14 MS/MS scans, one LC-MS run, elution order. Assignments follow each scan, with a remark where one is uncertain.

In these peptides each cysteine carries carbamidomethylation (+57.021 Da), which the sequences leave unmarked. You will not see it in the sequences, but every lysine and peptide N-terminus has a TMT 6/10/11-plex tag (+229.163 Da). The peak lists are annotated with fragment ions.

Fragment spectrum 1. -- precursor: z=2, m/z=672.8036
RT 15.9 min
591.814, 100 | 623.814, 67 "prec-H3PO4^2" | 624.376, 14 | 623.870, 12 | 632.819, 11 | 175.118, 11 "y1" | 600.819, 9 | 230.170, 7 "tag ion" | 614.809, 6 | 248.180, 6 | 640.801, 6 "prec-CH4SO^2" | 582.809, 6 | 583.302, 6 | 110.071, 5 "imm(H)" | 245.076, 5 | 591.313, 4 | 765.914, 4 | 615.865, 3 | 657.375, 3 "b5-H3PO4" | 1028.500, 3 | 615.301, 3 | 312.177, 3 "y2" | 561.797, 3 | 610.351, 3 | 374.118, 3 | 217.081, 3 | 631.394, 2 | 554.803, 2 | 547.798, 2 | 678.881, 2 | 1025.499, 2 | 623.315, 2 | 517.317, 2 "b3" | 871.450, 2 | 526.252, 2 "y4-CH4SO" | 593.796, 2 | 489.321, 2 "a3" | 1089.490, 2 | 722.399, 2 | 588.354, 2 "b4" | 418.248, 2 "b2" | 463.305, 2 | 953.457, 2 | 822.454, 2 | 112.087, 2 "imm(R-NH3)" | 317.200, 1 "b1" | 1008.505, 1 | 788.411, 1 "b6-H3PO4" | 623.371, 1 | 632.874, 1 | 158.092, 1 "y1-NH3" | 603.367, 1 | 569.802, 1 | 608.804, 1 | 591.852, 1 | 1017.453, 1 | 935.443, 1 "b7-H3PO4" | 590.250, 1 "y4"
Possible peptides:
- STVAS[+79.9663]MM[+15.9949]HR: high
- STVAS[+79.9663]M[+15.9949]MHR: very low
Positional isomers that this scan does not fully resolve.
Observed mass: 1343.593 Da
Order not shown by the fragments: M6-M7

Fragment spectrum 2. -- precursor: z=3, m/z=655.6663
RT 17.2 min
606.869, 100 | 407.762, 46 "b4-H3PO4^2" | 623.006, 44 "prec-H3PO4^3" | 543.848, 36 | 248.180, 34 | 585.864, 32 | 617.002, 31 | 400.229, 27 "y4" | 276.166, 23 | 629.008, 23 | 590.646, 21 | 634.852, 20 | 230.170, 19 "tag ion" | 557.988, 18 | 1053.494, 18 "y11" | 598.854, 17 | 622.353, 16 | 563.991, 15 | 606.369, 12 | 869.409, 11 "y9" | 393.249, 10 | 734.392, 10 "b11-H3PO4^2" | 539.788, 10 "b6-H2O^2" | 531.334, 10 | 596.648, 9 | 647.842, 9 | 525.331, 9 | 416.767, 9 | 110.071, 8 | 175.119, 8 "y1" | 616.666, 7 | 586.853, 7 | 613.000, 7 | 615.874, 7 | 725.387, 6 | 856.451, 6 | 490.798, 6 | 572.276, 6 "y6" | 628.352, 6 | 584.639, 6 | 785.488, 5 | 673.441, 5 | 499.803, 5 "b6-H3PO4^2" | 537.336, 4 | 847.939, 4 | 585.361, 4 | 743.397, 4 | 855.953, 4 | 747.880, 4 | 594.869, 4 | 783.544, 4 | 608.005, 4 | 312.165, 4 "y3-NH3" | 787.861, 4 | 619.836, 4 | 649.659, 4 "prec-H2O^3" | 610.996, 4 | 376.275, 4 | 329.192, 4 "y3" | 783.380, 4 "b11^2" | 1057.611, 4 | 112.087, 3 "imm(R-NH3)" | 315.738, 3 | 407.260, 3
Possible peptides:
- AKSS[+79.9663]PSPAEGDAPGR: moderate
- AKS[+79.9663]SPSPAEGDAPGR: very low
Positional isomers that this scan does not fully resolve.
Species: Danio rerio
Observed mass: 1963.977 Da

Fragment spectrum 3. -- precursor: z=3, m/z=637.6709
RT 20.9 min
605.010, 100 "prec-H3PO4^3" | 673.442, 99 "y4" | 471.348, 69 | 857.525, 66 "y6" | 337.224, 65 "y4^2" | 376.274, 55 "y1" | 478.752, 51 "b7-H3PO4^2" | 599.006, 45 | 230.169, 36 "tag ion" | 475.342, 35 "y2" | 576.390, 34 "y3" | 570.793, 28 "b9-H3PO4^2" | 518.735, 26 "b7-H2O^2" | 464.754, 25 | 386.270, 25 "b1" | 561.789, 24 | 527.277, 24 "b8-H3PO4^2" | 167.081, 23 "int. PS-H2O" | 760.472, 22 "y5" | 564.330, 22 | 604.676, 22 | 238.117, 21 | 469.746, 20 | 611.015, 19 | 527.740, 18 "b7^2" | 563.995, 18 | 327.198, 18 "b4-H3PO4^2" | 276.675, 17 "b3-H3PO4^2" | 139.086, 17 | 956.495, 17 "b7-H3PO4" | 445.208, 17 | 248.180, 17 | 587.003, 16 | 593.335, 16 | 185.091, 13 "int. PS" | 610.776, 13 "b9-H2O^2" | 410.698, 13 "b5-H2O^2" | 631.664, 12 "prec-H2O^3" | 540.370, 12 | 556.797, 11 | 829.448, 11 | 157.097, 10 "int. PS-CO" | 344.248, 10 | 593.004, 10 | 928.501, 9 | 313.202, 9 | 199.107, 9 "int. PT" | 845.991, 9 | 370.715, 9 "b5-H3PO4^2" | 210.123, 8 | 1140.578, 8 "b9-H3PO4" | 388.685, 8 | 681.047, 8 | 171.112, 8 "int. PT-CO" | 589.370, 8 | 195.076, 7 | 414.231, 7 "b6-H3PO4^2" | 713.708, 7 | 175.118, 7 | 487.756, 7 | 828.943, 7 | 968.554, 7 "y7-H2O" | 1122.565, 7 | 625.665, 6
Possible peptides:
- RPS[+79.9663]TSSEPSPTVK: high
- RPST[+79.9663]SSEPSPTVK: very low
Positional isomers that this scan does not fully resolve.
Species: Danio rerio
Observed mass: 1909.991 Da
Order not shown by the fragments: P2-E7

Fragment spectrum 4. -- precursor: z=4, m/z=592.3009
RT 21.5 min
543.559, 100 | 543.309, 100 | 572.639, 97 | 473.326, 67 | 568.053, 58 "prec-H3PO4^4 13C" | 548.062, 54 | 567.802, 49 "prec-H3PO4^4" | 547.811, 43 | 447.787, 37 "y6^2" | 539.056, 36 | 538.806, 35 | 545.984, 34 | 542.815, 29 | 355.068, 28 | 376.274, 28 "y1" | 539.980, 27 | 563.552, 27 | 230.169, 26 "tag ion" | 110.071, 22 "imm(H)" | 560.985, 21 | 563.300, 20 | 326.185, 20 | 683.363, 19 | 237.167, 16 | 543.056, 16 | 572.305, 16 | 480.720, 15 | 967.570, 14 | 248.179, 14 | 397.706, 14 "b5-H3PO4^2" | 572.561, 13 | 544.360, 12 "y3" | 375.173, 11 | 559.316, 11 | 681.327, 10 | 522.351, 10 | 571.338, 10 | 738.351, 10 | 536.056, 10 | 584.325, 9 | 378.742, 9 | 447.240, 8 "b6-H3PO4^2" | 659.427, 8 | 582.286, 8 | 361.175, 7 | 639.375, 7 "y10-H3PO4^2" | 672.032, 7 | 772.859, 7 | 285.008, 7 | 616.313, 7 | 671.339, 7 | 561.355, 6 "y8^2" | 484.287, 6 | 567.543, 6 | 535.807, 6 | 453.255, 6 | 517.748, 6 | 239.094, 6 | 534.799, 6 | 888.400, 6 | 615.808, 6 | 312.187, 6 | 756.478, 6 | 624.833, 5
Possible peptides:
- SDRHS[+79.9663]VSS[+79.9663]NLPPRPAK: low
- SDRHS[+79.9663]VS[+79.9663]SNLPPRPAK: very low
- S[+79.9663]DRHSVSS[+79.9663]NLPPRPAK: very low
- S[+79.9663]DRHSVS[+79.9663]SNLPPRPAK: very low
Positional isomers that this scan does not fully resolve.
Species: Danio rerio
Observed mass: 2365.174 Da

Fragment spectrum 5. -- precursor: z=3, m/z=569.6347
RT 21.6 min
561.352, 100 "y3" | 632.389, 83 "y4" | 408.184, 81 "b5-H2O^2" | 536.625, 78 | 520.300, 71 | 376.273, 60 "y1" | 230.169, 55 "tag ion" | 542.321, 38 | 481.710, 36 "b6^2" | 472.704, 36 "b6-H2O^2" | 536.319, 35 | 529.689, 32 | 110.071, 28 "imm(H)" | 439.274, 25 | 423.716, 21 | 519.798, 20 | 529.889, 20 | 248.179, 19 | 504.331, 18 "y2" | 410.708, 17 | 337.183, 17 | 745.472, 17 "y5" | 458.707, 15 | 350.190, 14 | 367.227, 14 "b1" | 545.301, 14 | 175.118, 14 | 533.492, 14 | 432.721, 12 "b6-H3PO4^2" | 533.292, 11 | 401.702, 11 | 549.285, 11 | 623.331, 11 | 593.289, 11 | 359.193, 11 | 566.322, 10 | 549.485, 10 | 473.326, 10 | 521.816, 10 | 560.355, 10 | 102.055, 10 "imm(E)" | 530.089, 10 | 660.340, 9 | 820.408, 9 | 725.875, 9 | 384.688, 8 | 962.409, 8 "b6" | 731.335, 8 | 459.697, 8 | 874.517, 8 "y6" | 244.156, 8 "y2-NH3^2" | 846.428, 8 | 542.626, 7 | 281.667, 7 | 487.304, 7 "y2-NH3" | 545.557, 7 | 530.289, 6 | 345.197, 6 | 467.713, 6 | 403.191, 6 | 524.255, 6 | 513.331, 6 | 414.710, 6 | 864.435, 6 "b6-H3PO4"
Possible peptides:
- HTS[+79.9663]PTEIAGQK: high
- HT[+79.9663]SPTEIAGQK: very low
Positional isomers that this scan does not fully resolve.
Species: Danio rerio
Observed mass: 1705.882 Da
Order not shown by the fragments: T2-T5

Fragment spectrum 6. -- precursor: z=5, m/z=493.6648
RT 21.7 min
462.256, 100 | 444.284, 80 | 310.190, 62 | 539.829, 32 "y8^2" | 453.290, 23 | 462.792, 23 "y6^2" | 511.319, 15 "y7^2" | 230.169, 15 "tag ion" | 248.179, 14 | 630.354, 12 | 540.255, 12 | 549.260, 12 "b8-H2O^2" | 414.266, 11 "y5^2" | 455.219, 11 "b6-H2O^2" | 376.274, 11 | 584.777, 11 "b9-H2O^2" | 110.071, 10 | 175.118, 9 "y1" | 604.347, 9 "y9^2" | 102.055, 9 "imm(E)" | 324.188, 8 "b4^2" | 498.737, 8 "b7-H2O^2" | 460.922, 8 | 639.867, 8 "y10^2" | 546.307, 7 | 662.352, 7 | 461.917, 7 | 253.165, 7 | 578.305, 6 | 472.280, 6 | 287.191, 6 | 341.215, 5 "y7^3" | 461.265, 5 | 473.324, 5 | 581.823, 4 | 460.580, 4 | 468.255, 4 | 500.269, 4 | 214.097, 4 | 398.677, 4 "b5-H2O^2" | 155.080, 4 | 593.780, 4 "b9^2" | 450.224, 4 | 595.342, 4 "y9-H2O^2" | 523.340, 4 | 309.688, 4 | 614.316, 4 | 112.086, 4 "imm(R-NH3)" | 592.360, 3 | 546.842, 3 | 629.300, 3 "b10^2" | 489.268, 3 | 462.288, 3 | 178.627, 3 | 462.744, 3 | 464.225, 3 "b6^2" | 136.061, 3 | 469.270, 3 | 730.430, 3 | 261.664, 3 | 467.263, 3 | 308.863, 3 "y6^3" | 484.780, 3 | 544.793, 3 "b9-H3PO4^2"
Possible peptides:
- RSSSS[+79.9663]ISTAAEGPPPKPTR: low
- RSSS[+79.9663]SISTAAEGPPPKPTR: very low
- RSSSSIS[+79.9663]TAAEGPPPKPTR: very low
- RSS[+79.9663]SSISTAAEGPPPKPTR: very low
Positional isomers that this scan does not fully resolve.
Species: Danio rerio
Observed mass: 2463.288 Da

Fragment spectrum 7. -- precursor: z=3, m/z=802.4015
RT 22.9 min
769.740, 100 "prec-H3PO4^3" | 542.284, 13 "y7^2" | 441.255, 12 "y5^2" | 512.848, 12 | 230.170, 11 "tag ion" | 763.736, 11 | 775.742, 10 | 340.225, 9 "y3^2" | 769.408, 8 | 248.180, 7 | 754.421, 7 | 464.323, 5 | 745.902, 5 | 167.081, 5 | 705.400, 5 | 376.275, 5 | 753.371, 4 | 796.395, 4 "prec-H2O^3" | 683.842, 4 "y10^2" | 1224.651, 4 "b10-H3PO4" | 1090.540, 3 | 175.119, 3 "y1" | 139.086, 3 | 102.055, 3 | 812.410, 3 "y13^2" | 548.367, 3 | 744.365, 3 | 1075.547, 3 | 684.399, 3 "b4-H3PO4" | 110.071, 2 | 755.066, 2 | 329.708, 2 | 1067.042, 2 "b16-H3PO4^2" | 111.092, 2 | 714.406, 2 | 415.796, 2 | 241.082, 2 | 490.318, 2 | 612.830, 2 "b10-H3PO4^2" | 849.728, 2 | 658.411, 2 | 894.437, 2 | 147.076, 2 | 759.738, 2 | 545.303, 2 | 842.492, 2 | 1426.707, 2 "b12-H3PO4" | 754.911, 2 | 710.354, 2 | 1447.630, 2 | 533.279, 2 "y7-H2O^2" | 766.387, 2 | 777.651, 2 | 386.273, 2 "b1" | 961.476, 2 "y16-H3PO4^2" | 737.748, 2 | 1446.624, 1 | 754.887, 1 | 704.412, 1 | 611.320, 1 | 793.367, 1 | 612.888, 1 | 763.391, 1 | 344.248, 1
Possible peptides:
- RTQS[+79.9663]GSLPADSDSDFKR: low
- RT[+79.9663]QSGSLPADSDSDFKR: very low
- RTQSGS[+79.9663]LPADSDSDFKR: very low
Positional isomers that this scan does not fully resolve.
Species: Danio rerio
Observed mass: 2404.183 Da

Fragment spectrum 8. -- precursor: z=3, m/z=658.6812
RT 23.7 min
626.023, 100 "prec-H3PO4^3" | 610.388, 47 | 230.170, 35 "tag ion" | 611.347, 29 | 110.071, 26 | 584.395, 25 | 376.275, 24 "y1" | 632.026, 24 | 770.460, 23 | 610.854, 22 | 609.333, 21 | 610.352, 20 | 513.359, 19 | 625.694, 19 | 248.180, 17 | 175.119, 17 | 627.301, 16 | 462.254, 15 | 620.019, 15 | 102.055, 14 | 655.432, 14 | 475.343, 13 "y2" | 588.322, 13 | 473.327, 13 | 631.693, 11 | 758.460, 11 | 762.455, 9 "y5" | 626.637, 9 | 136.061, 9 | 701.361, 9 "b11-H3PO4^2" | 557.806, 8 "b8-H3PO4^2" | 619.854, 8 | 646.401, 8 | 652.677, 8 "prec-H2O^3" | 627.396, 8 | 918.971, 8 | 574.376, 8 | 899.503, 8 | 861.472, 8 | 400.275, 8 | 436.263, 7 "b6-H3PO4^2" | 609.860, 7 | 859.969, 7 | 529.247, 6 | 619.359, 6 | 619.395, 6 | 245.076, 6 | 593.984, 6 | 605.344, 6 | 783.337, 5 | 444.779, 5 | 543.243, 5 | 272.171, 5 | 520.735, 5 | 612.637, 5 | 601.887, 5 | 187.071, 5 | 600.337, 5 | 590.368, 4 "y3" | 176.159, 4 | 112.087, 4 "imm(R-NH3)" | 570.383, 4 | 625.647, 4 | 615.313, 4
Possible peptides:
- TLTRTS[+79.9663]QDTADVK: very low
- T[+79.9663]LTRTSQDTADVK: very low
- TLT[+79.9663]RTSQDTADVK: very low
- TLTRT[+79.9663]SQDTADVK: very low
Positional isomers that this scan does not fully resolve.
Observed mass: 1973.022 Da

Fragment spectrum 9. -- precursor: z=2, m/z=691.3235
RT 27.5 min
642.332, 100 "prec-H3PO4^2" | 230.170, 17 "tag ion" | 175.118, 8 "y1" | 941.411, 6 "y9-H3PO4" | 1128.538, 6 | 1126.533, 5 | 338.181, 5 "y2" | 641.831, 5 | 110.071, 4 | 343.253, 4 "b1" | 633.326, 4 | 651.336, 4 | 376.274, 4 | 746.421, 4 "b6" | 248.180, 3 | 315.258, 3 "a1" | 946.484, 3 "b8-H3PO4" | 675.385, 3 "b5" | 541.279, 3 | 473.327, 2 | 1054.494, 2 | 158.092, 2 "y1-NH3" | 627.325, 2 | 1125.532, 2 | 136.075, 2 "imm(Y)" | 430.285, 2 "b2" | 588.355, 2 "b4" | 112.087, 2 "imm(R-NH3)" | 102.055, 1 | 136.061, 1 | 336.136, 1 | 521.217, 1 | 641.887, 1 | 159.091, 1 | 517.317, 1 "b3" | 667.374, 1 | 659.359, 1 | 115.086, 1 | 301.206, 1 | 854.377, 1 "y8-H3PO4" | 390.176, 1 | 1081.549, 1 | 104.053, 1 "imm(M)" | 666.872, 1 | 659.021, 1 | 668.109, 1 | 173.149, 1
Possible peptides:
- ISSASAMS[+79.9663]YR: very high
Species: Danio rerio
Observed mass: 1380.632 Da
Order not shown by the fragments: M7-S8

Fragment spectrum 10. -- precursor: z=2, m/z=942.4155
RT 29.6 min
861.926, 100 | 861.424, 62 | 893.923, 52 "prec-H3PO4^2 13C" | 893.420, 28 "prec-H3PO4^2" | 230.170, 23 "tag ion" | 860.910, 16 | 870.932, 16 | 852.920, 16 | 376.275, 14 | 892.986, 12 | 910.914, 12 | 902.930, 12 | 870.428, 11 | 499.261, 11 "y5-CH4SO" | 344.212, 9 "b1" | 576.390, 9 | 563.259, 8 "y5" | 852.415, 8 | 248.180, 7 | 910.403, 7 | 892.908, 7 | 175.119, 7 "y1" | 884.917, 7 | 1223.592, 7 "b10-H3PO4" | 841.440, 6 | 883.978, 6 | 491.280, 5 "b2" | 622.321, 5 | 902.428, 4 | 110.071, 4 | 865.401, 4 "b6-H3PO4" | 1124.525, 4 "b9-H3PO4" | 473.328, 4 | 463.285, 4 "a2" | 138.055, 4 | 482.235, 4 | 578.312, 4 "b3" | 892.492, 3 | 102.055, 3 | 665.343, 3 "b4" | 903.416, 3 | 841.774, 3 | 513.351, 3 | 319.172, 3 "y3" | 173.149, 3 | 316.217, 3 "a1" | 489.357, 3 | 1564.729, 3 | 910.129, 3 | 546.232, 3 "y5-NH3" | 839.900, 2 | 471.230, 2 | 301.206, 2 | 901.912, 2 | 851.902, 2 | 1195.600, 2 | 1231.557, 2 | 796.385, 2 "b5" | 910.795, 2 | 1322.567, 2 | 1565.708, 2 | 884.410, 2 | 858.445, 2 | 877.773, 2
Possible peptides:
- NFSSMS[+79.9663]TSAVPM[+15.9949]GSR: moderate
- NFSSMSTS[+79.9663]AVPM[+15.9949]GSR: very low
- NFSSMST[+79.9663]SAVPM[+15.9949]GSR: very low
Positional isomers that this scan does not fully resolve.
Species: Danio rerio
Observed mass: 1882.816 Da

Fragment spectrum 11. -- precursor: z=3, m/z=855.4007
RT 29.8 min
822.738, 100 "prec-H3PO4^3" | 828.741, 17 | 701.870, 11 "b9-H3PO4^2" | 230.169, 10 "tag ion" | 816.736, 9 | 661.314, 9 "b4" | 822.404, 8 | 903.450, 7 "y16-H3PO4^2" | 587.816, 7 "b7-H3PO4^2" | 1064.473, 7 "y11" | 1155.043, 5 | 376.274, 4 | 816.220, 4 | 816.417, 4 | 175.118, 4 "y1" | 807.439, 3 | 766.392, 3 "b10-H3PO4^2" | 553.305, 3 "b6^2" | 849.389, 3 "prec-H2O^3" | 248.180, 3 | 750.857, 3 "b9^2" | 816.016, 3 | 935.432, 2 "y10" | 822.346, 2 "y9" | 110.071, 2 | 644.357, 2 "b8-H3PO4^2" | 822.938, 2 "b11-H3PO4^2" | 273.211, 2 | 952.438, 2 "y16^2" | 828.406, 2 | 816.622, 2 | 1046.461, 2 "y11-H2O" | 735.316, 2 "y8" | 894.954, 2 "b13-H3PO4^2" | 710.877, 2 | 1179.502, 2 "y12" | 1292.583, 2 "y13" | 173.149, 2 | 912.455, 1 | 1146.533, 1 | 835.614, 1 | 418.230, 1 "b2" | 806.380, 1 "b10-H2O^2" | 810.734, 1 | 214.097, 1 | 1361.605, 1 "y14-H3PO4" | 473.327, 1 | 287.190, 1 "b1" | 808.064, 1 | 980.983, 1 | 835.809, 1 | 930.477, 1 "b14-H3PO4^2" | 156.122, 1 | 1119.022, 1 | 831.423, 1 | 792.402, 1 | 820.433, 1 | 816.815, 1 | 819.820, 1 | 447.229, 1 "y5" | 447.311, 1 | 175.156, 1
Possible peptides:
- GMQDSKS[+79.9663]LDEISGACGGGTR: high
Species: Danio rerio
Observed mass: 2563.180 Da
Order not shown by the fragments: Q3-D4, S5-K6, G13-C15, G16-T19

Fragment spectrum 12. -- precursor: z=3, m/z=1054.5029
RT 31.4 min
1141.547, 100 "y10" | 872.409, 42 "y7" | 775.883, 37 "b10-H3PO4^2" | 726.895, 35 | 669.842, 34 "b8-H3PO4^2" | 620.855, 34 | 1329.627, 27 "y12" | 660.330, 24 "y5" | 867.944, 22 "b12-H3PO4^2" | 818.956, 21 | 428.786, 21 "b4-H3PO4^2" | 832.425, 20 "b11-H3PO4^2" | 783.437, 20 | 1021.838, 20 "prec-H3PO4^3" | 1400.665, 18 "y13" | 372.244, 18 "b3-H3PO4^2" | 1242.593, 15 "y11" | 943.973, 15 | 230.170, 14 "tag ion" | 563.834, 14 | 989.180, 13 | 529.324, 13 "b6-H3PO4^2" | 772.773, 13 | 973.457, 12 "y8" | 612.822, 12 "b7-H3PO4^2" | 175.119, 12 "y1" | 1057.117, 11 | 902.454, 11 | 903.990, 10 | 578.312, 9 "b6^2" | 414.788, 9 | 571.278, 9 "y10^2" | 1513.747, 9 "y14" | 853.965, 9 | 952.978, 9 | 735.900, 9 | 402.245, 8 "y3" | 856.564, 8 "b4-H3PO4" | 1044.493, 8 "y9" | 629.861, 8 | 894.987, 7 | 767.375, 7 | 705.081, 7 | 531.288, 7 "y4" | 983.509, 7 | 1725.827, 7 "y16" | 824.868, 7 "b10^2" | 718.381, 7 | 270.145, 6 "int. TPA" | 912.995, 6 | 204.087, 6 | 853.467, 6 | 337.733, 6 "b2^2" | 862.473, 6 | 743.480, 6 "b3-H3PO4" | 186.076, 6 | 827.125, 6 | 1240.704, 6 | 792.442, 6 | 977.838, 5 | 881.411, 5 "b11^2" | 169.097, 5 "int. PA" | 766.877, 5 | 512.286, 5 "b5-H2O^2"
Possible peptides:
- SKS[+79.9663]ISNS[+79.9663]NPDLASTPATPDEEVQR: low
- S[+79.9663]KSISNS[+79.9663]NPDLASTPATPDEEVQR: very low
- SKS[+79.9663]IS[+79.9663]NSNPDLASTPATPDEEVQR: very low
- S[+79.9663]KSIS[+79.9663]NSNPDLASTPATPDEEVQR: very low
Positional isomers that this scan does not fully resolve.
Species: Danio rerio
Observed mass: 3160.487 Da

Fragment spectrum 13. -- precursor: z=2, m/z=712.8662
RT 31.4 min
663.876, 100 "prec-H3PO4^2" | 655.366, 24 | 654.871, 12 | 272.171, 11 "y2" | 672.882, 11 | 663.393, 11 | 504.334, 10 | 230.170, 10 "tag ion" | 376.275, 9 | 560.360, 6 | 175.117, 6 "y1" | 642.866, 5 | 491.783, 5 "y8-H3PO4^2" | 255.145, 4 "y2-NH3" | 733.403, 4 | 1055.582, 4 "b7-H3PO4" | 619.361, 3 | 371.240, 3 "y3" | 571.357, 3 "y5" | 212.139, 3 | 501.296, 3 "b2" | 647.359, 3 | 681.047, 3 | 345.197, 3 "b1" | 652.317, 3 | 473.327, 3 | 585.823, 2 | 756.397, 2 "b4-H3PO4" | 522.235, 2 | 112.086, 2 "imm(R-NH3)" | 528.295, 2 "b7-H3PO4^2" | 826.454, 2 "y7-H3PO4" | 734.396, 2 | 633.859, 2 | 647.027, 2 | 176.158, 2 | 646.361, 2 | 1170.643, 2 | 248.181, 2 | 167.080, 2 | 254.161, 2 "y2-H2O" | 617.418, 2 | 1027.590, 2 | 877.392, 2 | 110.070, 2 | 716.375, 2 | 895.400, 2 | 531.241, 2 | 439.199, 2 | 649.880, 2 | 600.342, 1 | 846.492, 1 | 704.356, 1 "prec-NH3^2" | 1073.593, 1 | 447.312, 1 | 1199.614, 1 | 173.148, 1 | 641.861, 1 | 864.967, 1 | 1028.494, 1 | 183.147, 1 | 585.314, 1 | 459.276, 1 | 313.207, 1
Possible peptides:
- DRWS[+79.9663]TVVPR: very high
Species: Danio rerio
Observed mass: 1423.718 Da
Order not shown by the fragments: W3-S4, T5-V6

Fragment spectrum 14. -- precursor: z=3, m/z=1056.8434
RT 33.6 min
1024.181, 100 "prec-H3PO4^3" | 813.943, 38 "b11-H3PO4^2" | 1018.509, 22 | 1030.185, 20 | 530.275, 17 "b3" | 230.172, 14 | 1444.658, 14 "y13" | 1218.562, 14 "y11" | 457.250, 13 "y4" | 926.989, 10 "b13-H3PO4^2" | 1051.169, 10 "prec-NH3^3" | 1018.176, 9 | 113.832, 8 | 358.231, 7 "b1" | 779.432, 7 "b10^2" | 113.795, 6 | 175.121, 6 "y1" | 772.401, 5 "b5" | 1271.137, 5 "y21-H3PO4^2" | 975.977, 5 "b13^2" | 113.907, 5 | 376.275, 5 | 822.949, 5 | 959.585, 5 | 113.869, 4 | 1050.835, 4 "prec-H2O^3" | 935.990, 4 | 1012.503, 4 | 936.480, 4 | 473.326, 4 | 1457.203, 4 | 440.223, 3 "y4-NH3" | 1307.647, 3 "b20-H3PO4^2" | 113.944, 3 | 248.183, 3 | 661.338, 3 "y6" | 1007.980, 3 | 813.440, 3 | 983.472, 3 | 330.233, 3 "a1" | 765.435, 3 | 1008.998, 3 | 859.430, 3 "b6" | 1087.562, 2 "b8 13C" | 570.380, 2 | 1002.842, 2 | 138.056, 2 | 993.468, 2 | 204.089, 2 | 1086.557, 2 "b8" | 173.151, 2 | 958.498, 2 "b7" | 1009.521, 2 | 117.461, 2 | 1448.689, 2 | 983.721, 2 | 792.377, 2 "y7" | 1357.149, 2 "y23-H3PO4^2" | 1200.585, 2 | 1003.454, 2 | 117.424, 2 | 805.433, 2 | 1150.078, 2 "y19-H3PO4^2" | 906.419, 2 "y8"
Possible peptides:
- QGDLESVQNKS[+79.9663]PEPQSNMGFPANR: very high
Species: Danio rerio
Observed mass: 3167.508 Da
Order not shown by the fragments: G2-D3, L4-E5, N9-K10, P12-E13, P14-S16, G19-F20, P21-N23

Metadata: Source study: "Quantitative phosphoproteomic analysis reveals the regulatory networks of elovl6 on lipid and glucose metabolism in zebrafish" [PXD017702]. Organism(s): Danio rerio. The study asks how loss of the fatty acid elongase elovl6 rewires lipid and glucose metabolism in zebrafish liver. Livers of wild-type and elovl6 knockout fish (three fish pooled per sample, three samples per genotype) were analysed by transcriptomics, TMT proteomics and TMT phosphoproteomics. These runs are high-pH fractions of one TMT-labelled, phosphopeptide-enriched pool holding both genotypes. Conditions of this sample: material: liver; extract: IMAC phosphopeptide enrichment; tmt mix: wild type and elovl6 knockout livers. For digestion, trypsin was used. MS/MS on Q Exactive Plus, fragmentation by HCD.